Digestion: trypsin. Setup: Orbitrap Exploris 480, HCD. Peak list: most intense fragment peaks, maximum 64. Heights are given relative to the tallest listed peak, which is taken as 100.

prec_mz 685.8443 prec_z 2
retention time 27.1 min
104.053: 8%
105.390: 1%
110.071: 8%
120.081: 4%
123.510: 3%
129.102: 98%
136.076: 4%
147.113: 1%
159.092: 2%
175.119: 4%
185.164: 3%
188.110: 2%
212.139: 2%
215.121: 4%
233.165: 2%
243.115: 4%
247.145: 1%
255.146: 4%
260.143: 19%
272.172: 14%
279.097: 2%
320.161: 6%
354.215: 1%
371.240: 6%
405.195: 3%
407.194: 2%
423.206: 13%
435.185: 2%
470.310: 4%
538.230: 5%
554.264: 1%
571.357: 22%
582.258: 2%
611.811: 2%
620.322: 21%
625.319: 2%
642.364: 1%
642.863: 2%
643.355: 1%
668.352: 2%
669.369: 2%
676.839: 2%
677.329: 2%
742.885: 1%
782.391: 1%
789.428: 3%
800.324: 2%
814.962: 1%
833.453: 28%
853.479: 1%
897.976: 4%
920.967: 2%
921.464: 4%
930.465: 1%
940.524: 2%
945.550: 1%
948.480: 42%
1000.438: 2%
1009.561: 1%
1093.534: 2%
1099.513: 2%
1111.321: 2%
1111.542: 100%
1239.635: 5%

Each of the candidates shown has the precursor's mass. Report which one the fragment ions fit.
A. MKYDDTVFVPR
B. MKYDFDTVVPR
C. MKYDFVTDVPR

B: MKYDFDTVVPR. The number of matched b and y ions is 13 for A, 16 for B and 13 for C.

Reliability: secure, 99%
Fragment assignments: imm M (104.053) | imm F (120.081) | imm Y (136.076) | y(1) (175.119) | b(2)-NH3 (243.115) | y(2)-NH3 (255.146) | b(2) (260.143) | y(2) (272.172) | int YD (279.097) | y(3)-NH3 (354.215) | y(3) (371.240) | b(3)-H2O (405.195) | int KYD (407.194) | b(3) (423.206) | y(4) (470.310) | b(4) (538.230) | int KYDF (554.264) | y(5) (571.357) | y(10)-NH3^2+ (611.811) | y(10)^2+ (620.322) | precursor-H2O^2+ (676.839) | precursor-NH3^2+ (677.329) | b(6) (800.324) | y(7) (833.453) | y(8)-H2O (930.465) | y(8) (948.480) | b(8) (1000.438) | y(9)-H2O (1093.534) | b(9) (1099.513) | y(9) (1111.542) | y(10) (1239.635)